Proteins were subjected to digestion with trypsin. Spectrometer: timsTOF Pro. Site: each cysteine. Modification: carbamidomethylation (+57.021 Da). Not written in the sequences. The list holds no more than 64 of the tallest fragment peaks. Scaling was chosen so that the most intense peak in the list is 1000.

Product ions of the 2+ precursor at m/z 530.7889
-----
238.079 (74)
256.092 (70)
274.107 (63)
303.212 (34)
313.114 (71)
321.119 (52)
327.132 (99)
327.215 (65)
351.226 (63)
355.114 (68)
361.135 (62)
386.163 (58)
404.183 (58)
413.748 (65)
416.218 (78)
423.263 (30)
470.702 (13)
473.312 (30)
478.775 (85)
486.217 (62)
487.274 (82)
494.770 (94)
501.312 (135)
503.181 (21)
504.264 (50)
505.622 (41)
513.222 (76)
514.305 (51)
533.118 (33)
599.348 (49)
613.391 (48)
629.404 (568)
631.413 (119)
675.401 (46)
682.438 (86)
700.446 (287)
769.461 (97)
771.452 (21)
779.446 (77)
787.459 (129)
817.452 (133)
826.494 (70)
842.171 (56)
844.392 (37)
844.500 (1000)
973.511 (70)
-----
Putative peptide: SEGSAVGGLRK
Probability correct: 0.99
PTMs: none
Chemical formula: C43H77N15O16
Precursor error: -3.8 ppm
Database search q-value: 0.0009
Fragment matches: 256.092 b3-H2O; 274.107 b3; 303.212 y2; 327.215 GLR internal; 361.135 b4; 413.748 y9-H2O++; 473.312 y4; 487.274 y10++; 513.222 b6-H2O; 629.404 y6; 700.446 y7; 769.461 y8-H2O; 826.494 y9-H2O; 844.500 y9